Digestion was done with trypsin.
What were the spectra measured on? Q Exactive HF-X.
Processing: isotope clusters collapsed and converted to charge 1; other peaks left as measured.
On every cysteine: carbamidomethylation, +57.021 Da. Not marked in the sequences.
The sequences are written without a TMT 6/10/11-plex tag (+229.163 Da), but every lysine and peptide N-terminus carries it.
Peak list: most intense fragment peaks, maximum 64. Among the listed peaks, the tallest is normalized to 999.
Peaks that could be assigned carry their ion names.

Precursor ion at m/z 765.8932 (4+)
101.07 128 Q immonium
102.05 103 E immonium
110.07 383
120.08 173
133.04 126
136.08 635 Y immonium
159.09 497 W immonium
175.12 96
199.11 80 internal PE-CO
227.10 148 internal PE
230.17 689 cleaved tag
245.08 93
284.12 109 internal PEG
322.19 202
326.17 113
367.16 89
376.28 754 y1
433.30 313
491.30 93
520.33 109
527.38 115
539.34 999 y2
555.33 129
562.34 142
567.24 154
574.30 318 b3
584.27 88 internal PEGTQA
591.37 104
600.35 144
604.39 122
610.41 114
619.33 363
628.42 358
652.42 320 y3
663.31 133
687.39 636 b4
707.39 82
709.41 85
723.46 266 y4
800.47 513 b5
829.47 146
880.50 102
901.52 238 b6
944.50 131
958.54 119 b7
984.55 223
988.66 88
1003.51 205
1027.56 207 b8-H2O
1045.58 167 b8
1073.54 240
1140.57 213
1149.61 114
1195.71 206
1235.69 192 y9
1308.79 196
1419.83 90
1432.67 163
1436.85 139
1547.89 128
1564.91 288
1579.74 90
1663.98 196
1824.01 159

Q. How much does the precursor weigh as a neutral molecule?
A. 3059.544 Da, found by subtracting 1.00728 from the m/z and multiplying the difference by 4.

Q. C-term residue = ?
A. K, that is, lysine.

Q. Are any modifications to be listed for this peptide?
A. No, nothing to report.

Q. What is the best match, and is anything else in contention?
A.
1) NTEILTGSWSDQTYPEGTQAIYK (99%)